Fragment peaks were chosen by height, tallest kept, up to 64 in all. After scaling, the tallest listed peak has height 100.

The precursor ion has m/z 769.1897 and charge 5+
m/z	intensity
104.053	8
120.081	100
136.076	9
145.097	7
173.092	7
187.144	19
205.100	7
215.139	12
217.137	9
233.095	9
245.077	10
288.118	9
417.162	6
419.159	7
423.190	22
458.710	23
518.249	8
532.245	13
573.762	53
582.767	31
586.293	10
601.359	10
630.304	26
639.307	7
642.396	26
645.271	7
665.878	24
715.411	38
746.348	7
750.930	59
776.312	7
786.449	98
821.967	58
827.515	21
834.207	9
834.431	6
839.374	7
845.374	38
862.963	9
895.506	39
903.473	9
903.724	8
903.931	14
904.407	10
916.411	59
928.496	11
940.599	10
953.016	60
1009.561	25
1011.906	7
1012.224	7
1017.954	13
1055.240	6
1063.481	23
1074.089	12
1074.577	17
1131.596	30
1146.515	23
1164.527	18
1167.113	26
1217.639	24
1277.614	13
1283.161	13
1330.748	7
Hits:
- TGRAEASGDAFTIMTADELDFAAAVENFIGKPIERK, 99%
Modified residues: none; Mass error: +3.3 ppm; Share of listed intensity explained: 88%; Cleavages seen: 22 of 35; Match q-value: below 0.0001; From protein: DEAD/DEAH box helicase domain protein (Amuc_2025, B2UP64); Residues: 331-366; Organism: Akkermansia muciniphila; Observed mass: 3840.912 Da
Fragment matches: F immonium at 120.081 | y14++ at 786.449 | y17++ at 953.016 | y13++ at 750.930 | b10 at 916.411 | y15++ at 821.967 | b12-H2O++ at 573.762 | y16++ at 895.506 | y12++ at 715.411 | b9 at 845.374 | b12++ at 582.767 | y20++ at 1131.596 | y21++ at 1167.113 | b13-H2O++ at 630.304 | y5 at 642.396 | y18++ at 1009.561 | y11++ at 665.878 | y22++ at 1217.639 | b12-H2O at 1146.515 | b10++ at 458.710 | b11 at 1063.481 | b9++ at 423.190 | y7 at 827.515 | int. TI-CO at 187.144 | b12 at 1164.527 | b11++ at 532.245 | y23++ at 1283.161 | b20-H2O++ at 1017.954 | b13 at 1277.614 | y19++ at 1074.089 | int. TI at 215.139 | int. DE at 245.077 | y8 at 940.599 | b6 at 586.293 | y10++ at 601.359 | int. EAS at 288.118 | int. MT at 233.095 | M immonium at 104.053 | int. TA-CO at 145.097 | y11 at 1330.748 | b15-H2O++ at 746.348 | b17-H2O++ at 839.374 | int. TA at 173.092 | int. MTAD at 419.159 | b13++ at 639.307 | int. MT-CO at 205.100 | int. TADE at 417.162

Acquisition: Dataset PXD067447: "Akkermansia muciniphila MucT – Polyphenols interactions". The origin of the sample is Akkermansia muciniphila ATCC BAA-835. Recorded for this sample: strain: MucT (ATCC BAA-835); material: cells; medium: basal medium; treatment: vehicle control; time: 21 h. The digestion used trypsin. Spectra were acquired by HCD fragmentation; the instrument was Orbitrap Exploris 480.